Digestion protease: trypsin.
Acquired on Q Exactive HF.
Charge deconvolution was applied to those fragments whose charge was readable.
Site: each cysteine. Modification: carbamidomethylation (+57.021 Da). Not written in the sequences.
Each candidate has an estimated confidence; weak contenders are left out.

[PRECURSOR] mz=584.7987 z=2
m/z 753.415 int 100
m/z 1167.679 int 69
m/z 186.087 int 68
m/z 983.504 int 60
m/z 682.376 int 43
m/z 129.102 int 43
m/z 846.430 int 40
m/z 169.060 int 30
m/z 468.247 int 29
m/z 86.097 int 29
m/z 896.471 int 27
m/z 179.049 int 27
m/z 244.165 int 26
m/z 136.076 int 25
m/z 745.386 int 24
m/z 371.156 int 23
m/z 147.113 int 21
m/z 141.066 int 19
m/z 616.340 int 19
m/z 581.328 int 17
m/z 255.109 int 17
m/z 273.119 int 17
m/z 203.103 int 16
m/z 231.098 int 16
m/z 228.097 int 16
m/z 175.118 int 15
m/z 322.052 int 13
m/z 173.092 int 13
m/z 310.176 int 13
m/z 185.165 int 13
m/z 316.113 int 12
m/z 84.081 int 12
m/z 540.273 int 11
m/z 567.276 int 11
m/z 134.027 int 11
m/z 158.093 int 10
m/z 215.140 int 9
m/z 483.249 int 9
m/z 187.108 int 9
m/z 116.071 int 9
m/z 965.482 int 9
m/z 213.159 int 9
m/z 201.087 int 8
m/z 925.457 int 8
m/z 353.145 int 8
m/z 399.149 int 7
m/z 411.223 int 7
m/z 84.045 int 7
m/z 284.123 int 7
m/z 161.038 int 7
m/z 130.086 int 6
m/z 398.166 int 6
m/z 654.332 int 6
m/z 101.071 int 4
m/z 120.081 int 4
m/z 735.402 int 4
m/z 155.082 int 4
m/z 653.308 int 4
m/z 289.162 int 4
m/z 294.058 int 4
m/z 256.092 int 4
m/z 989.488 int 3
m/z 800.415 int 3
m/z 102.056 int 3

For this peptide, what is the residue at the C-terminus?
That is lysine (K).

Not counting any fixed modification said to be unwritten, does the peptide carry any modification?
Yes; methylation on E4.

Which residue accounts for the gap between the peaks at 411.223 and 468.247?
The difference is 57.024, which corresponds to glycine (G), residue mass 57.021.

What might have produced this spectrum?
{"ANSE[Methyl]ATLGTYK": "fairly high"}

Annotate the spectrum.
84.081: imm. K-NH3
86.097: imm. L/I
129.102: y1-H2O
130.086: y1-NH3
136.076: imm. Y
147.113: y1
155.082: internal AT-H2O
158.093: a2
169.060: b2-NH3
173.092: internal AT
186.087: b2
203.103: internal SE[Methyl]-CO
215.140: internal TL
231.098: internal SE[Methyl]
255.109: b3-H2O
256.092: b3-NH3
273.119: b3
310.176: y2
398.166: b4-H2O
399.149: b4-NH3
411.223: y3
468.247: y4
483.249: y9-H2O++
540.273: y10-H2O++
581.328: y5
682.376: y6
735.402: y7-H2O
753.415: y7
896.471: y8
983.504: y9

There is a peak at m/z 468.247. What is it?
The ion y4 gives the peak at m/z 468.247; it corresponds to the last 4 residues (GTYK), charge 1+.

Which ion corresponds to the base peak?
The m/z 753.415 peak is y7, meaning the last 7 residues (ATLGTYK), charge 1+.

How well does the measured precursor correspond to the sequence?
Expected m/z 584.7959; deviation +4.9 ppm.